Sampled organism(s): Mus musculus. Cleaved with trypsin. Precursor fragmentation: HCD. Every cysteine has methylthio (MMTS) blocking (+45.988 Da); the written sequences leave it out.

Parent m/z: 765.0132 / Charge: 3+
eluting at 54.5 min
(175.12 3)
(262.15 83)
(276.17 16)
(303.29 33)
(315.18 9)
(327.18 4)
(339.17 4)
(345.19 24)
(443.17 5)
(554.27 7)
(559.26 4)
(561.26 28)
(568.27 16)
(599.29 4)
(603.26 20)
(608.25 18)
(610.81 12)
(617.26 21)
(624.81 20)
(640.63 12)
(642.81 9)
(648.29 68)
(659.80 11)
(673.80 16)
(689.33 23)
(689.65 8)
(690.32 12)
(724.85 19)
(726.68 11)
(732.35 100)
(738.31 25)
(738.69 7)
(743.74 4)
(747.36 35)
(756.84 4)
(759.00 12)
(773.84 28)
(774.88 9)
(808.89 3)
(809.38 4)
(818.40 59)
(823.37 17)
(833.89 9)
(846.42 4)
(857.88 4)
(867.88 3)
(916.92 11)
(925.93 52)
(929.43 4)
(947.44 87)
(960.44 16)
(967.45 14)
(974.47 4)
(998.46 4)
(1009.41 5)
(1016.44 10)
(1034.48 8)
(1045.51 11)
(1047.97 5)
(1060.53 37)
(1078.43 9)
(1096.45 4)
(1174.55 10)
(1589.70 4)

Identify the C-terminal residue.
R (arginine).

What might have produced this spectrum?
KFS[Phospho]PSHSSASHLEAVSPSDSR, 98%

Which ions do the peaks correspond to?
175.12: y1 | 262.15: y2 | 276.17: b2 | 345.19: b3-H3PO4 | 443.17: b3 | 561.26: y5 | 568.27: b11-H3PO4(2+) | 599.29: y11(2+) | 608.25: b11-H2O(2+) | 617.26: b11(2+) | 624.81: b12-H3PO4(2+) | 642.81: y12(2+) | 648.29: y6 | 673.80: b12(2+) | 689.33: b13-H3PO4(2+) | 724.85: b14-H3PO4(2+) | 732.35: precursor-H3PO4(3+) | 738.31: b13(2+) | 747.36: y7 | 756.84: y15-NH3(2+) | 759.00: precursor-H2O(3+) | 773.84: b14(2+) | 818.40: y8 | 823.37: b15(2+) | 833.89: y16(2+) | 857.88: b16-H2O(2+) | 916.92: y18-H2O(2+) | 925.93: y18(2+) | 929.43: y9-H2O | 947.44: y9 | 960.44: y19-H3PO4(2+) | 967.45: b19-H3PO4(2+) | 998.46: b10-H3PO4 | 1009.41: b9 | 1016.44: b19(2+) | 1060.53: y10 | 1078.43: b10-H2O | 1096.45: b10

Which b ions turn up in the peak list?
b2, b3, b9, b10, b11, b12, b13, b14, b15 and b19.

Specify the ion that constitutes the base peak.
That peak, m/z 732.35, is precursor-H3PO4(3+): the whole peptide after loss of phosphoric acid.

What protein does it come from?
Histone-lysine N-methyltransferase SETD5 (Setd5, Q5XJV7), residues 1128 to 1148.